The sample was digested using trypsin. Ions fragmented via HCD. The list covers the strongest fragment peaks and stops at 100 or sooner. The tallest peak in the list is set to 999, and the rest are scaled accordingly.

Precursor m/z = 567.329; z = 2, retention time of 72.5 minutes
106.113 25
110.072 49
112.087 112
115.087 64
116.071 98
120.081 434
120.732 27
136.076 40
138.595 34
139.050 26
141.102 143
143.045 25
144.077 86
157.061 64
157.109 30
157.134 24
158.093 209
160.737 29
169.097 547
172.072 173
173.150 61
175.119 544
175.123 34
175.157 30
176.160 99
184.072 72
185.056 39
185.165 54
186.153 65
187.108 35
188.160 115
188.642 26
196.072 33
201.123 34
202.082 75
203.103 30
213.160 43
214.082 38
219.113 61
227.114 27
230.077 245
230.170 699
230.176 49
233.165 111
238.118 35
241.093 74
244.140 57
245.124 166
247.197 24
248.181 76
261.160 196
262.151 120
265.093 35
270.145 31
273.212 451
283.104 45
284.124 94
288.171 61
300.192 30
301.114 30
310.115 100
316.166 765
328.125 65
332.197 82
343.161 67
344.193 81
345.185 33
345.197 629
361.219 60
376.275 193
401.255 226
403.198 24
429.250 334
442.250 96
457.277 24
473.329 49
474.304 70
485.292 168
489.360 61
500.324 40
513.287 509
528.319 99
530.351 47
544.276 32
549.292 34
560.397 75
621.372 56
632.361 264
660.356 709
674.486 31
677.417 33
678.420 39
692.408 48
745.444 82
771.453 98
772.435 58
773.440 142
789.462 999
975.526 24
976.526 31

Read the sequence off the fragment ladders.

Neutral mass 1132.643 Da (precursor m/z 567.329, 2+).

y-ion ladder, read starting at the C-terminus, from H2O plus a proton (19.018):
y1 175.119: +156.101 = R
y2 262.151: +87.032 = S
y3 361.219: +99.068 = V
y4 474.304: +113.085 = L/I
y5 621.372: +147.068 = F
y6 692.408: +71.036 = A
y7 789.462: +97.054 = P
From the last y ion up to MH+: 344.19 = D with the terminal +229.16

With a proton (1.007) as the starting point, the b ladder from the N-terminus reads:
b1 345.197: +344.190 = D with the terminal +229.16
b2 442.250: +97.053 = P
b3 513.287: +71.037 = A
b4 660.356: +147.069 = F
b5 773.440: +113.084 = L/I
MH+ minus water minus the last b ion: 342.20 = possibly R + W

The peptide comes out as (+229.16)-DPAFLVSR, calculated mass 1132.644 Da. These steps cannot tell L from I.

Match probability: 99%
Peak identities:
y1 175.119
y2 262.151
y3 361.219
y4 474.304
y5 621.372
y6 692.408
y7 789.462
b1 345.197
b2 442.250
b3 513.287
b4 660.356
b5 773.440
y1-18 157.109
y1-17 158.093
y2-18 244.140
y2-17 245.124
y3-17 344.193
y4-17 457.277
y7-18 771.453
y7-17 772.435
a3 485.292
a4 632.361
a5 745.444
int. PA-28 141.102
int. PA 169.097
int. LV-28 185.165
int. VS 187.108
int. LV 213.160
int. AF 219.113
int. FL-28 233.165
int. FL 261.160
int. LVS 300.192
int. PAF 316.166
int. AFL 332.197
int. PAFL 429.250
int. PAFLV 528.319
imm(R-17) 112.087
imm(F) 120.081
tag ion 230.170